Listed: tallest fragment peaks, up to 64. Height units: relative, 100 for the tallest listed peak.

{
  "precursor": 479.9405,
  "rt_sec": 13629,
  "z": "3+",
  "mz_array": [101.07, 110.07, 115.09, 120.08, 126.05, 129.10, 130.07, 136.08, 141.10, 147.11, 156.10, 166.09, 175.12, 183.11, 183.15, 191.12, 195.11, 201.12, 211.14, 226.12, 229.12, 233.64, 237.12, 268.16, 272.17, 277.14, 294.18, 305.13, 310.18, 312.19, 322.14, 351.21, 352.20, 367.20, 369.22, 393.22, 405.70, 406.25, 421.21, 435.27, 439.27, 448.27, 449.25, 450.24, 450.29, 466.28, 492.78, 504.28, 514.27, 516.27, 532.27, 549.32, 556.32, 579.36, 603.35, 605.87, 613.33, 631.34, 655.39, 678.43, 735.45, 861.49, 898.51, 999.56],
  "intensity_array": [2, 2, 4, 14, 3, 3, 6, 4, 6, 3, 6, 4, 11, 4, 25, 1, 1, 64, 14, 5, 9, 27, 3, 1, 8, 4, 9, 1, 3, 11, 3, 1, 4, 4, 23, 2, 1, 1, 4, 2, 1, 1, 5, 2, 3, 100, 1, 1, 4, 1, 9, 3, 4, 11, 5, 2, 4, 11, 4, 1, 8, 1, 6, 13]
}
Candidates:
#1 DIPITYGVLPPPR (prob. 0.99)
Modified residues: none; Mass error: -2.1 ppm; Share of listed intensity explained: 76%; Protein: Host cell factor 1 (HCFC1, P51610); Organism: Homo sapiens; Precursor neutral mass: 1436.800 Da
Matched peaks: 136.08 -> Y immonium, 175.12 -> y1, 183.15 -> IP-CO internal, 195.11 -> PP internal, 201.12 -> a2, 211.14 -> IP internal, 229.12 -> b2, 233.64 -> y4++, 272.17 -> y2, 294.18 -> PIT-H2O internal, 312.19 -> PIT internal, 322.14 -> TYG internal, 351.21 -> y3-H2O, 352.20 -> y3-NH3, 369.22 -> y3, 421.21 -> TYGV internal, 448.27 -> y4-H2O, 449.25 -> y4-NH3, 466.28 -> y4, 532.27 -> PITYG internal, 579.36 -> y5, 631.34 -> PITYGV internal, 678.43 -> y6, 735.45 -> y7, 898.51 -> y8, 999.56 -> y9

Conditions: The biological source of the sample is Homo sapiens. Recorded for this sample: strain: K562; treatment: none (nuclear proteome); extract: nuclear extract, FASP digest; method: label-free, SAX fractionation; fraction: SAX pH 11. Fragmentation mode: HCD.